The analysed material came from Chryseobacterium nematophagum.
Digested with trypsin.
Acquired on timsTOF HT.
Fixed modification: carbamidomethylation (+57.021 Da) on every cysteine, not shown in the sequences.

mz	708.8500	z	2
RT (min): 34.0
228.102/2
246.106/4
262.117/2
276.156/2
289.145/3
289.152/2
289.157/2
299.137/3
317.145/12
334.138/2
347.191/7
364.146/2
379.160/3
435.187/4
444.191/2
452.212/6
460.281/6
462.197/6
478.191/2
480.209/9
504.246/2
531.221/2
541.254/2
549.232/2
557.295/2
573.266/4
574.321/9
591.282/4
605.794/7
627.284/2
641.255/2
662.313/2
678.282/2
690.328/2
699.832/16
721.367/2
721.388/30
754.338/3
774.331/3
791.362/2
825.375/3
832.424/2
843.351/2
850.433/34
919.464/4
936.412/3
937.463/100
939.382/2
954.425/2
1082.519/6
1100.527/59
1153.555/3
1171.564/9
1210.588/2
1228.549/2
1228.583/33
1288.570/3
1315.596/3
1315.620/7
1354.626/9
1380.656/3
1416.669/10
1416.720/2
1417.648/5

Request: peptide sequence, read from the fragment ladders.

Precursor m/z = 708.8500, charge = 2+, neutral mass = 1415.685 Da.

The y ladder begins at 19.018 (water plus a proton) and is read from the C-terminus:
y2 276.156: +257.138 = tentatively E + K, or R + T, order unknown
y3 347.191: +71.035 = A
y4 460.281: +113.090 = L/I
y5 574.321: +114.040 = N
y6 721.388: +147.067 = F
y7 850.433: +129.045 = E
y8 937.463: +87.030 = S
y9 1100.527: +163.064 = Y
y10 1171.564: +71.037 = A
y11 1228.583: +57.019 = G
y12 1315.620: +87.037 = S
Taking the last y ion from MH+ leaves 101.07 = T

From a start of one proton (1.007), the b ions read from the N-terminal end:
b 246.106: +245.099 = tentatively M + N, order unknown
b 317.145: +71.039 = A
b 480.209: +163.064 = Y
b 843.351: +363.142 = a stretch that the mass alone does not identify

Result: TSGAYSEFNLA<gap 257.138>, incomplete where a mass is shown. Any L could be I.

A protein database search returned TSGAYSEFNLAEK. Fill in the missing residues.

EK accounts for the 257.138 gap (calc. 257.138).
The whole peptide comes to 1415.657 Da, against 1415.685 measured.

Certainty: good
Annotation: y2 +EK at 276.156, y3 +A at 347.191, y4 +L at 460.281, y5 +N at 574.321, y6 +F at 721.388, y7 +E at 850.433, y8 +S at 937.463, y9 +Y at 1100.527, y10 +A at 1171.564, y11 +G at 1228.583, y12 +S at 1315.620, b3 +TSG at 246.106, b4 +A at 317.145, b5 +Y at 480.209, b8 +SEF at 843.351, y5-NH3 at 557.295, y7-H2O at 832.424, y8-H2O at 919.464, y9-H2O at 1082.519, y10-H2O at 1153.555, y11-H2O at 1210.588, y11-H2O 2+ at 605.794, b3-H2O at 228.102, b4-H2O at 299.137, b5-H2O at 462.197, b6-H2O at 549.232, b7-H2O at 678.282, b9-H2O at 939.382, a4 at 289.152, a5 at 452.212, prec-H2O 2+ at 699.832, prec at 1416.669, int FN at 262.117, int SGAY at 379.160, int SEFN at 478.191, int EFNL at 504.246